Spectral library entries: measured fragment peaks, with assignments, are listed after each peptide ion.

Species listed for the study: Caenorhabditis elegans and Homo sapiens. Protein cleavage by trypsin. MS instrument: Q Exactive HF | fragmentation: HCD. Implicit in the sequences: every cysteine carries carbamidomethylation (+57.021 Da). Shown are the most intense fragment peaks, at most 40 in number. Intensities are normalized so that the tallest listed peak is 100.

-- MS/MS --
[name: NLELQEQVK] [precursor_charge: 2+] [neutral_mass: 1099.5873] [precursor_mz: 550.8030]
• mz: 84.045, int: 7 = imm(E-H2O)
• mz: 84.081, int: 12 = imm(K-NH3)
• mz: 86.097, int: 72 = imm(L/I)
• mz: 87.056, int: 7 = a1
• mz: 88.040, int: 21
• mz: 101.071, int: 10 = imm(Q)
• mz: 102.055, int: 12 = imm(E)
• mz: 110.072, int: 16
• mz: 120.081, int: 14
• mz: 129.102, int: 18 = y1-H2O
• mz: 130.087, int: 15 = y1-NH3
• mz: 136.076, int: 14
• mz: 141.102, int: 7
• mz: 147.113, int: 22 = y1
• mz: 155.118, int: 15
• mz: 175.119, int: 12
• mz: 183.113, int: 24
• mz: 197.129, int: 6
• mz: 200.140, int: 100 = a2
• mz: 201.124, int: 8
• mz: 211.108, int: 10 = b2-NH3
• mz: 215.139, int: 16 = internal LE-CO
• mz: 228.134, int: 34 = b2
• mz: 242.150, int: 7 = internal LQ
• mz: 243.135, int: 6 = internal LE
• mz: 246.181, int: 7 = y2
• mz: 258.109, int: 10 = internal QE
• mz: 294.182, int: 6
• mz: 298.140, int: 7
• mz: 353.183, int: 7 = internal ELQ-H2O
• mz: 357.172, int: 12
• mz: 371.194, int: 6 = internal ELQ
• mz: 374.242, int: 7 = y3
• mz: 457.254, int: 8
• mz: 503.282, int: 12 = y4
• mz: 614.319, int: 8 = y5-NH3
• mz: 631.339, int: 9 = y5
• mz: 744.425, int: 20 = y6
• mz: 873.467, int: 22 = y7
• mz: 996.549, int: 6
ID confidence: near certain, 99%

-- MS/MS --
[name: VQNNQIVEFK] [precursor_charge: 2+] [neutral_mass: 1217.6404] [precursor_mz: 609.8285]
• mz: 86.097, int: 78 = imm(L/I)
• mz: 101.071, int: 30 = imm(Q)
• mz: 102.055, int: 18 = imm(E)
• mz: 110.072, int: 100
• mz: 117.103, int: 83
• mz: 120.081, int: 67 = imm(F)
• mz: 129.102, int: 70 = y1-H2O
• mz: 130.086, int: 45 = y1-NH3
• mz: 136.076, int: 38
• mz: 147.113, int: 90 = y1
• mz: 159.092, int: 100
• mz: 170.060, int: 21
• mz: 175.119, int: 36
• mz: 194.081, int: 19
• mz: 201.124, int: 31 = internal VE-CO
• mz: 211.108, int: 47 = b2-NH3
• mz: 223.156, int: 18
• mz: 228.134, int: 75 = b2
• mz: 229.119, int: 20 = internal VE
• mz: 243.109, int: 25 = internal QN
• mz: 244.165, int: 32
• mz: 294.181, int: 78 = y2
• mz: 320.125, int: 31
• mz: 326.146, int: 20
• mz: 340.125, int: 25
• mz: 357.151, int: 54 = internal QNN
• mz: 405.214, int: 44 = y3-H2O
• mz: 423.223, int: 25 = y3
• mz: 468.183, int: 19
• mz: 470.239, int: 24 = internal NNQI
• mz: 507.260, int: 21
• mz: 522.294, int: 49 = y4
• mz: 551.289, int: 22 = y9-H2O 2+
• mz: 569.306, int: 73
• mz: 635.383, int: 21
• mz: 652.343, int: 16
• mz: 730.382, int: 22
• mz: 731.389, int: 35
• mz: 842.426, int: 16
• mz: 991.520, int: 41 = y8
ID confidence: near certain, 99%